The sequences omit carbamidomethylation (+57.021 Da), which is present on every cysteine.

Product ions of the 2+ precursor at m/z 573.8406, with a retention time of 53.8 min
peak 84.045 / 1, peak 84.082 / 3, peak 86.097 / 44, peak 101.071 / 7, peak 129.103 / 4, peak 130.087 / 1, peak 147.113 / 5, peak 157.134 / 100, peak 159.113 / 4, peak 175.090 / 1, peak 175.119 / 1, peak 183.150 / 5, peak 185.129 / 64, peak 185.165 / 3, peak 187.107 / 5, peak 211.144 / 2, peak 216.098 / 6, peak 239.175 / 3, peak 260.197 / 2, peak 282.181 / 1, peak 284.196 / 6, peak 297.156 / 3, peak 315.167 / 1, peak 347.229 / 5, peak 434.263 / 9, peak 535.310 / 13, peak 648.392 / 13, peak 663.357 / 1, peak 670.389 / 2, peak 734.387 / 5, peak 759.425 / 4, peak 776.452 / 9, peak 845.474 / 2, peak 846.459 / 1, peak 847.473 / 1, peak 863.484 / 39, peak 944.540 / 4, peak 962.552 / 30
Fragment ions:
157.13: a2
185.13: b2
86.10: immonium L/I
863.48: y8
962.55: y9
648.39: y6
535.31: y5
776.45: y7
434.26: y4
101.07: immonium Q
284.20: b3
216.10: internal SQ
187.11: internal VS
347.23: y3
147.11: y1
159.11: internal VS-CO
759.43: y7-NH3
129.10: y1-H2O
944.54: y9-H2O
297.16: internal VSQ-H2O
84.08: immonium K-NH3
260.20: y2
845.47: y8-H2O
84.05: immonium Q-NH3
846.46: y8-NH3
315.17: internal VSQ
130.09: y1-NH3
Best candidate: AIVSQLTSSLK
Chance of being right: 50%
Not ruled out: ALVSQLTSSLK, 50%
Observed mass: 1145.667 Da

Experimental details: Sampled organism(s): Microbacterium sp. The study examines the proteome of Microbacterium sp. HG3 exposed to 10 µM uranyl nitrate compared with unexposed control cultures. Samples were taken 30 min, 4 h and 24 h after exposure, and spectra were searched against a protein database derived from the strain's complete genome. Sample details: strain: HG3. The enzyme used for digestion was trypsin. MS/MS acquired on Q Exactive HF.